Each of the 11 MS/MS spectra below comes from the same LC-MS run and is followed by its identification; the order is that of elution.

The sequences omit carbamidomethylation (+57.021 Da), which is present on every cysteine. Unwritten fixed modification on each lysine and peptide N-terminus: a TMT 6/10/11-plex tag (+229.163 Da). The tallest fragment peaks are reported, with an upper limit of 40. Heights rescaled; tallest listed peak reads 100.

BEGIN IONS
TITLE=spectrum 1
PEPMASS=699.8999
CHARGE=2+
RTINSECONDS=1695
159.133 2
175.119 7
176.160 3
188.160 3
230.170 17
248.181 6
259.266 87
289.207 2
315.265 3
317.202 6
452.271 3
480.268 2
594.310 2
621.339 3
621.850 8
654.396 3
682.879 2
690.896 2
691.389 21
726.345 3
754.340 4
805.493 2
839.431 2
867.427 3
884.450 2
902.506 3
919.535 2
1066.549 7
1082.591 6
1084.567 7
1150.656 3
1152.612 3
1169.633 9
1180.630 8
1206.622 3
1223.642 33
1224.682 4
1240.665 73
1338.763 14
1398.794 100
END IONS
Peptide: SYNCLKR
Reliability: probable
Close rivals: none close
PTMs: only the fixed ones
Calculated monoisotopic mass: 1397.7855 Da
Assigned peaks:
175.119 y1
230.170 whole tag
289.207 a1
317.202 b1
452.271 a2
480.268 b2
594.310 b3
690.896 prec-H2O++
691.389 prec-NH3++
726.345 a4
754.340 b4
805.493 y4
839.431 a5
867.427 b5
902.506 y5-NH3
919.535 y5
1082.591 y6
1224.682 b6
1398.794 prec

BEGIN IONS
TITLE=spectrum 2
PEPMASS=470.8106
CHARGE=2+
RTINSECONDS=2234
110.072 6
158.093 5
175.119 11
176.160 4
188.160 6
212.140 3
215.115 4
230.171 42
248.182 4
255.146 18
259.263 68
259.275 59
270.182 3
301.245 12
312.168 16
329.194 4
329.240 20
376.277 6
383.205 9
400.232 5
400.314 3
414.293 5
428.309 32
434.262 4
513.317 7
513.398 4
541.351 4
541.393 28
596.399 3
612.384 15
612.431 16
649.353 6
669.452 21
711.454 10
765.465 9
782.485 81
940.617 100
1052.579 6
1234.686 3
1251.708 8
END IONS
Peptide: VVIAGPR
Reliability: secure
Close rivals: none close
PTMs: only the fixed ones
Calculated monoisotopic mass: 939.6068 Da
Assigned peaks:
158.093 y1-NH3
175.119 y1
230.171 whole tag
255.146 y2-NH3
301.245 a1
312.168 y3-NH3
329.194 y3
329.240 b1
383.205 y4-NH3
400.232 y4
400.314 a2
428.309 b2
513.317 y5
513.398 a3
541.393 b3
612.384 y6
612.431 b4
669.452 b5
940.617 prec

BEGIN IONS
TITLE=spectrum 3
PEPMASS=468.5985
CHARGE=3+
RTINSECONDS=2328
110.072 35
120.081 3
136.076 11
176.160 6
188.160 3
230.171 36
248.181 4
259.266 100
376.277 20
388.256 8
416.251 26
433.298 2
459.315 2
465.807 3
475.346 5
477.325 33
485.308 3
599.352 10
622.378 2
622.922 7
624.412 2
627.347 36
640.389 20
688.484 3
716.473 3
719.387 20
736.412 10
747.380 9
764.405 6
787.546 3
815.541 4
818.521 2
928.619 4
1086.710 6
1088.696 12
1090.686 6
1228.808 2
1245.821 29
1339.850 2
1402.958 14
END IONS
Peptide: WPNHYTK
Reliability: secure
Close rivals: none close
PTMs: only the fixed ones
Calculated monoisotopic mass: 1402.7763 Da
Assigned peaks:
110.072 H immonium
136.076 Y immonium
230.171 whole tag
376.277 y1
388.256 a1
416.251 b1
459.315 y2-H2O
477.325 y2
485.308 a2
599.352 a3
622.378 y3-H2O
627.347 b3
640.389 y3
736.412 a4
747.380 b4-NH3
764.405 b4

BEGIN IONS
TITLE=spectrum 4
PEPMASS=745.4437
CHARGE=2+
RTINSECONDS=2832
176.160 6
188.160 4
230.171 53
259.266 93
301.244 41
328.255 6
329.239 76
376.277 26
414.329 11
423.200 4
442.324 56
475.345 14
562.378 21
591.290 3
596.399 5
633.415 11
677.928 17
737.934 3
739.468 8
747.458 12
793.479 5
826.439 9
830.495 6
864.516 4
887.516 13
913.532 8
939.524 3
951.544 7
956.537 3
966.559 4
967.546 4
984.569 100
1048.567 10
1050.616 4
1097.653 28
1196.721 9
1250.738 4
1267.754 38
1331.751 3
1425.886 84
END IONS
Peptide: VLPGM[Oxidation]NASVK
Reliability: secure
Close rivals: none close
PTMs: oxidation on M5
Calculated monoisotopic mass: 1488.8740 Da
Assigned peaks:
230.171 whole tag
301.244 a1
329.239 b1
376.277 y1
414.329 a2
442.324 b2
475.345 y2
562.378 y3
596.399 b4
633.415 y4
747.458 y5
793.479 b6-CH4SO
830.495 y6-CH4SO
864.516 b7-CH4SO
887.516 y7-CH4SO
951.544 b8-CH4SO
984.569 y8-CH4SO
1048.567 y8
1050.616 b9-CH4SO
1097.653 y9-CH4SO

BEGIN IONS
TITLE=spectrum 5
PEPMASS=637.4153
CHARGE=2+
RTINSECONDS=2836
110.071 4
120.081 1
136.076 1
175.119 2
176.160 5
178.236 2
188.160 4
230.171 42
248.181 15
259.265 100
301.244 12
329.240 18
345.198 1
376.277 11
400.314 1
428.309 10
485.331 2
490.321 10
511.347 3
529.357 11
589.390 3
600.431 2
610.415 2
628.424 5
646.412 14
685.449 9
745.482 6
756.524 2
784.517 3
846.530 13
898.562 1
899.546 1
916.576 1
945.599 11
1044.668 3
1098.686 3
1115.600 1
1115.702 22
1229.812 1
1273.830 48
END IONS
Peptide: VVTVGVNK
Reliability: secure
Close rivals: none close
PTMs: only the fixed ones
Calculated monoisotopic mass: 1272.8171 Da
Assigned peaks:
230.171 whole tag
301.244 a1
329.240 b1
376.277 y1
400.314 a2
428.309 b2
490.321 y2
511.347 b3-H2O
529.357 b3
589.390 y3
600.431 a4
610.415 b4-H2O
628.424 b4
646.412 y4
685.449 b5
745.482 y5
756.524 a6
784.517 b6
846.530 y6
898.562 b7
945.599 y7
1273.830 prec

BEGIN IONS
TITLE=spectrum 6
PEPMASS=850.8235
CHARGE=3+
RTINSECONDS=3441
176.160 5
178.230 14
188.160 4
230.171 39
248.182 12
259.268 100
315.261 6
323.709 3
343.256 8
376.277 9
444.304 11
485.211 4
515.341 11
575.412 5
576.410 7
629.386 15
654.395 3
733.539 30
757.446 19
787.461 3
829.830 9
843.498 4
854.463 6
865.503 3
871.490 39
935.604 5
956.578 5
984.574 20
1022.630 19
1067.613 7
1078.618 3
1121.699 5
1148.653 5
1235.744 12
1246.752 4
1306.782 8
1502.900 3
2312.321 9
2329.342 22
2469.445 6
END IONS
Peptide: LTANQNLM[Oxidation]IANVSSDKK
Reliability: secure
Close rivals: none close
PTMs: oxidation on M8
Calculated monoisotopic mass: 2549.4456 Da
Assigned peaks:
230.171 whole tag
315.261 a1
343.256 b1
376.277 y1
444.304 b2
515.341 b3
629.386 b4
733.539 y2
757.446 b5
843.498 a6
854.463 b6-NH3
871.490 b6
935.604 y4
956.578 a7
984.574 b7
1022.630 y5
1067.613 b8-CH4SO
1121.699 y6
1235.744 y7
1306.782 y8
1502.900 y10-CH4SO

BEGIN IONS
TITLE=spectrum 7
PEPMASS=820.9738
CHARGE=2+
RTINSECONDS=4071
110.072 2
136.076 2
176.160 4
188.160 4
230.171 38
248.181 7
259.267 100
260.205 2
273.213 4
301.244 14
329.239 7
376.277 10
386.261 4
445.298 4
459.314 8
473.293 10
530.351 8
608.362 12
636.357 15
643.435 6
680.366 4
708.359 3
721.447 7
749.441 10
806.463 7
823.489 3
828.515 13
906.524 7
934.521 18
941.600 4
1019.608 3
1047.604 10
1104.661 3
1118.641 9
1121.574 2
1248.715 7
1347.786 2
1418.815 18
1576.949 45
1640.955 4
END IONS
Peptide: VGSYIGQLAM[Oxidation]K
Reliability: secure
Close rivals: none close
PTMs: oxidation on M10
Calculated monoisotopic mass: 1639.9373 Da
Assigned peaks:
136.076 Y immonium
230.171 whole tag
301.244 a1
329.239 b1
376.277 y1
386.261 b2
445.298 a3
459.314 y2-CH4SO
473.293 b3
530.351 y3-CH4SO
608.362 a4
636.357 b4
643.435 y4-CH4SO
721.447 a5
749.441 b5
806.463 b6
828.515 y6-CH4SO
906.524 a7
934.521 b7
941.600 y7-CH4SO
1019.608 a8
1047.604 b8
1104.661 y8-CH4SO
1118.641 b9
1248.715 y10-CH4SO
1640.955 prec

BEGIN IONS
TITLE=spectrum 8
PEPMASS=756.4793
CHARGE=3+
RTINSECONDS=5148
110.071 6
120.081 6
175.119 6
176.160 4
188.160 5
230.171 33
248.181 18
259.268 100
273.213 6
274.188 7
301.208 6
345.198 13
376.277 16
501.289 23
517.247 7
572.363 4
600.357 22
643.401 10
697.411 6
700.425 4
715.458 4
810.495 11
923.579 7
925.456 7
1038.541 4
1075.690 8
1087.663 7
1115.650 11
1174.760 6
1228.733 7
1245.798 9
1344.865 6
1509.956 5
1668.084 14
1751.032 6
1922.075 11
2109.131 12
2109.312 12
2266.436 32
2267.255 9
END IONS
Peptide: AAEVPIIVAVNKIDK
Reliability: secure
Close rivals: none close
PTMs: only the fixed ones
Calculated monoisotopic mass: 2266.4233 Da
Assigned peaks:
230.171 whole tag
273.213 a1
301.208 b1
376.277 y1
501.289 b3
572.363 a4
600.357 b4
697.411 b5
700.425 internal-NKID
810.495 b6
923.579 b7
1075.690 y5
1174.760 y6
1245.798 y7
1344.865 y8
1668.084 y11

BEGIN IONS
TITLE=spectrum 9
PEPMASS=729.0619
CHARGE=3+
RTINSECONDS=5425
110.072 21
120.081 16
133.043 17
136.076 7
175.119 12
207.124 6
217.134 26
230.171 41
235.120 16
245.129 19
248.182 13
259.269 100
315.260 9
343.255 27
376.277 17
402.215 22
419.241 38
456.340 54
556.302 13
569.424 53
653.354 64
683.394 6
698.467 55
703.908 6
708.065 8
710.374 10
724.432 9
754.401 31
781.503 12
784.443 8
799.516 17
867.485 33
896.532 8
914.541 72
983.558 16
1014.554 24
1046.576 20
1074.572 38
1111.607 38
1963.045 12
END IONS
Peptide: LLIETDCPFLTPHPFR
Reliability: secure
Close rivals: none close
PTMs: only the fixed ones
Calculated monoisotopic mass: 2184.1604 Da
Assigned peaks:
110.072 H immonium
120.081 F immonium
133.043 C(cam) immonium
175.119 y1
207.124 internal-PH-CO
217.134 internal-PF-CO
230.171 whole tag
235.120 internal-PH
245.129 internal-PF
315.260 a1
343.255 b1
402.215 y3-NH3
419.241 y3
456.340 b2
556.302 y4
569.424 b3
653.354 y5
698.467 b4
754.401 y6
781.503 b5-H2O
799.516 b5
867.485 y7
896.532 b6-H2O
914.541 b6
1014.554 y8
1046.576 a7
1074.572 b7
1111.607 y9

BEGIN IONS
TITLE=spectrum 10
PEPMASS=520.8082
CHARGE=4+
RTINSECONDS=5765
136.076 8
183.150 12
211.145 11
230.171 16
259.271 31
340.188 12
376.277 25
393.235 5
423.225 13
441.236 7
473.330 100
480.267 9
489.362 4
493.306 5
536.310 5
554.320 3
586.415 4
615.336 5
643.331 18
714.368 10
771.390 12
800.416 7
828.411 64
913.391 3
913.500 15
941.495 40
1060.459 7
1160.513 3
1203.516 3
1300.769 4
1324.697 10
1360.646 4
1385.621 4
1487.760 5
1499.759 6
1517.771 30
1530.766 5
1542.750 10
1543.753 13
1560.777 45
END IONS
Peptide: YSYAGGIPLETLIPK
Reliability: secure
Close rivals: none close
PTMs: only the fixed ones
Calculated monoisotopic mass: 2079.2022 Da
Assigned peaks:
136.076 Y immonium
183.150 internal-IP-CO
211.145 internal-IP
230.171 whole tag
340.188 internal-PLE
376.277 y1
393.235 b1
441.236 internal-PLET
473.330 y2
480.267 b2
554.320 internal-PLETL
586.415 y3
615.336 a3
643.331 b3
714.368 b4
771.390 b5
800.416 a6
828.411 b6
913.500 a7
941.495 b7

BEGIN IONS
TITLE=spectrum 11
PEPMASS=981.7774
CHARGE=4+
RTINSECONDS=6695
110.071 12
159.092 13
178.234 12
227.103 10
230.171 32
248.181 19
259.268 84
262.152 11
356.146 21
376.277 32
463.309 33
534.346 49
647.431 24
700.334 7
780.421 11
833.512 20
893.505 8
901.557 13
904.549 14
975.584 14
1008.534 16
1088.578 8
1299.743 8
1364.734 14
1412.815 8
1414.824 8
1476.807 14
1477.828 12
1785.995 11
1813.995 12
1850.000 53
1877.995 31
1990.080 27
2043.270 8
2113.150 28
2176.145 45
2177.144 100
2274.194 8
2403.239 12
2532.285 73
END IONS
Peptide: QKADVESM[Oxidation]IPM[Oxidation]GYIGEPEEIAAVAAWLASK
Reliability: probable
Close rivals: none close
PTMs: oxidation on M8 and oxidation on M11
Calculated monoisotopic mass: 3923.0669 Da
Assigned peaks:
159.092 W immonium
230.171 whole tag
356.146 internal-EPE
376.277 y1
463.309 y2
534.346 y3
647.431 y4
833.512 y5
901.557 b4
904.549 y6
975.584 y7
1299.743 b8-CH4SO
1412.815 b9-CH4SO
1476.807 b9
1813.995 y15
1990.080 b14-CH4SO
2176.145 b16-CH4SO
2177.144 b16-CH4SO isotope

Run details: The biological source of the sample is Bacillus subtilis PY79. The sample: strain: PY79; material: mature spores; extract: high pH reversed-phase peptide fraction; fraction: 6. The proteins were cleaved with trypsin. The peptides were measured on Orbitrap Fusion.